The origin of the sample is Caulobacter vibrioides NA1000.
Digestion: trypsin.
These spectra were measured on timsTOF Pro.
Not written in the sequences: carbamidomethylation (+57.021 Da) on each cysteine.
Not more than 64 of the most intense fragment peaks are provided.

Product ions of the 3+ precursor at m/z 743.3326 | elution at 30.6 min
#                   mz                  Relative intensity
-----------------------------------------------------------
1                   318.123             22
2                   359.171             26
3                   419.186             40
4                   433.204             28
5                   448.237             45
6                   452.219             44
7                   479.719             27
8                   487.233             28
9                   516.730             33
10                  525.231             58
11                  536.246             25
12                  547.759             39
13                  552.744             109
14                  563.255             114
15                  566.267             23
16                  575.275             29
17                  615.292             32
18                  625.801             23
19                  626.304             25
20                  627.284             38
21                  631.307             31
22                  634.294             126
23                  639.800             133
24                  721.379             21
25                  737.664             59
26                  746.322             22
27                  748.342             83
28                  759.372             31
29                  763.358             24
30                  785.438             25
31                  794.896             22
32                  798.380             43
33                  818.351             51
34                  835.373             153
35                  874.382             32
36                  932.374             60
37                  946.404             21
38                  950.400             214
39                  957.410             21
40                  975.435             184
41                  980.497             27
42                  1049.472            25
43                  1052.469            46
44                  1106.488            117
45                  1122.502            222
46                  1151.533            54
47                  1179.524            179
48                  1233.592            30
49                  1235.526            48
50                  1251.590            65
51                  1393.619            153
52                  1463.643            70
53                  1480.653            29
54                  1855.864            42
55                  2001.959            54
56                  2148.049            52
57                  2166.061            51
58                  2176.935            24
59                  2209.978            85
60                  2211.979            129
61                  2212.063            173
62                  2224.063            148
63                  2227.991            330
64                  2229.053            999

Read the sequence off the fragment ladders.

Converting the precursor at m/z 743.3326 (3+) to neutral mass gives 2226.976 Da.

y series, reading in from the C-terminus, initial value water plus a proton (19.018):
y ion 448.237: +429.219 = a gap of unknown composition
y ion 563.255: +115.018 = D
y ion 634.294: +71.039 = A
y ion 748.342: +114.048 = N
y ion 835.373: +87.031 = S
y ion 950.400: +115.027 = D
y ion 1049.472: +99.072 = V
y ion 1106.488: +57.016 = G
Difference between MH+ and the last y ion: 1121.50 = a gap of unknown composition

With a proton (1.007) as the starting point, the b ladder from the N-terminus reads:
b ion 452.219: +451.212 = a gap of unknown composition
b ion 615.292: +163.073 = Y
b ion 746.322: +131.030 = M
b ion 874.382: +128.060 = Q
b ion 975.435: +101.053 = T
b ion 1122.502: +147.067 = F
b ion 1179.524: +57.022 = G
b ion 1393.619: +214.095 = a gap that could be D + V
b ion 1480.653: +87.034 = S

These steps get as far as [451.212 Da]YMQTFGVDSNAD[429.219 Da], leaving the gaps open.

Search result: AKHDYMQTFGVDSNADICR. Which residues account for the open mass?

Gap 451.212 -> AKHD (451.218)
Gap 429.219 -> IC(cam)R (429.216)
Whole peptide: calculated 2226.979 Da, measured 2226.976.

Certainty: 99%
Fragment annotation:
  2227.99 precursor+
  1122.50 b9+
  950.40 y8+
  975.44 b8+
  1179.52 b10+
  1393.62 b12+
  835.37 y7+
  639.80 b11++
  634.29 y5+
  1106.49 y10+
  563.26 y4+
  552.74 b9-H2O++
  748.34 y6+
  1463.64 b13-NH3+
  932.37 y8-H2O+
  737.66 precursor-NH3+++
  525.23 y9++
  1151.53 a10+
  818.35 y7-NH3+
  1235.53 y11-H2O+
  448.24 y3+
  452.22 b4+
  627.28 y11++
  516.73 y9-NH3++
  615.29 b5+
  874.38 b7+
  1480.65 b13+
  1049.47 y9+
  318.12 y2-NH3+
  746.32 b6+
  957.41 b8-H2O+
  946.40 y16++